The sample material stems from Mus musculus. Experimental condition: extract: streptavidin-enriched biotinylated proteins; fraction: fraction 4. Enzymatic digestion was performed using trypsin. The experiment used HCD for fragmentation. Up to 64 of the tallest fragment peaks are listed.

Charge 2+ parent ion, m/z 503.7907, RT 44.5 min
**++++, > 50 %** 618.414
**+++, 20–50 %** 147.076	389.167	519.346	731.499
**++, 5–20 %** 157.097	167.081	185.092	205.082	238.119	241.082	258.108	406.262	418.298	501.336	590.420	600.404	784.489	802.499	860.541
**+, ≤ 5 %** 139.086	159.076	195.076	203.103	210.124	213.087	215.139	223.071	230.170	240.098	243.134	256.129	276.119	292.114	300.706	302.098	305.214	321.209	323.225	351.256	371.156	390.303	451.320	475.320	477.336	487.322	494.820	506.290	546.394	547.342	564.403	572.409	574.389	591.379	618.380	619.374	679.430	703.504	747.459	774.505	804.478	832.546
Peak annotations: 157.10 [internal PS-CO], 159.08 [internal SA], 167.08 [internal PS-H2O], 185.09 [internal PS], 205.08 [y2], 238.12 [internal PSA-H2O], 256.13 [internal PSA], 292.11 [y3], 305.21 [tag ion], 371.16 [y4-H2O], 389.17 [y4], 390.30 [a1], 418.30 [b1], 501.34 [b2-H2O], 519.35 [b2], 590.42 [a3], 600.40 [b3-H2O], 618.41 [b3], 774.51 [a5], 784.49 [b5-H2O], 802.50 [b5]
Peptide: (tmtpro)-LTVPSAD
Match probability: 95%
Modified residues: a TMTpro tag on the N-terminus
Chemical formula: C38[13C]7H76N8[15N]2O15
Calculated mass: 1005.5667 Da
Precursor mass error: +0.1 ppm
Intensity explained: 63%
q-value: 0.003
Protein: Sodium- and chloride-dependent GABA transporter 3 (Slc6a11, P31650)
Position in protein: 582-588
Organism: Mus musculus
Observed mass: 1005.567 Da
Cleavage: one end was not made by the enzyme